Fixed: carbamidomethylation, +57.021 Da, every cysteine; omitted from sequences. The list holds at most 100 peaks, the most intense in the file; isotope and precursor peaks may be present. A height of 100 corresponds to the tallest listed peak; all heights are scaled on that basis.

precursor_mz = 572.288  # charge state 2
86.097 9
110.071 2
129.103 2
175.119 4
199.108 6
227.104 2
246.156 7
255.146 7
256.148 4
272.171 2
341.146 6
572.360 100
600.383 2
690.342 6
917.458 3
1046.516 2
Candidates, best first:
1) PENISLEDAR: 99%
PTMs: none; Bond coverage: 6 of 9; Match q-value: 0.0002; Neutral mass: 1142.561 Da
What each peak is:
86.097,immonium L/I
175.119,y1
199.108,a2
227.104,b2
246.156,y2
341.146,b3
690.342,y6
917.458,y8
1046.516,y9

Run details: Taxonomy: Microbacterium sp. The sample: strain: HG3. Peptides were generated by digestion with trypsin. Instrument = Q Exactive HF.